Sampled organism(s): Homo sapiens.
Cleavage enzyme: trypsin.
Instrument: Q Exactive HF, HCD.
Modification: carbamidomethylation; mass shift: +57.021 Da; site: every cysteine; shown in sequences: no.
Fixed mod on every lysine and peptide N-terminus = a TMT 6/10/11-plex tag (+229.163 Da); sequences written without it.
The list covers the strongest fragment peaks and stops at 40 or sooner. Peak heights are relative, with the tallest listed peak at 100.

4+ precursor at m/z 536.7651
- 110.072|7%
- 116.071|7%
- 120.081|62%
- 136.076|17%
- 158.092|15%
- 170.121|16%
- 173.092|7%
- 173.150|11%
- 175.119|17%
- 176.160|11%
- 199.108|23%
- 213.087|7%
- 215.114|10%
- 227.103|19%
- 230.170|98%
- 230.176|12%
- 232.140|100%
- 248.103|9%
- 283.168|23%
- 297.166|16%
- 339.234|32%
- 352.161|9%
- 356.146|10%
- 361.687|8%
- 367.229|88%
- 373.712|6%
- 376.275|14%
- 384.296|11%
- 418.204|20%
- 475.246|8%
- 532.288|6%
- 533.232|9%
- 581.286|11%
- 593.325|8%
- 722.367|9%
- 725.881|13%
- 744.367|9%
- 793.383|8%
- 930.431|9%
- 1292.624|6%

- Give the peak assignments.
  m/z 175.119: y1
m/z 232.140: y2
m/z 418.204: y4
m/z 533.232: y5
m/z 793.383: y7
m/z 475.246: y8(2+)
m/z 581.286: y10(2+)
m/z 367.229: b1
m/z 593.325: b3
m/z 297.166: b3(2+)
m/z 722.367: b4
m/z 361.687: b4(2+)
m/z 158.092: y1-NH3
m/z 215.114: y2-NH3
m/z 339.234: a1
m/z 199.108: PE-CO internal
m/z 213.087: PD internal
m/z 227.103: PE internal
m/z 356.146: PEE internal
m/z 532.288: DRFL internal
m/z 744.367: PDRFLD internal
m/z 110.072: imm. H
m/z 120.081: imm. F
m/z 230.170: cleaved tag

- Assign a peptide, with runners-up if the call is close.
  - HPEEFNPDRFLDADGR (confidence 99%)

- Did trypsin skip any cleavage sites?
  No cut occurred after R9, so the count is 1.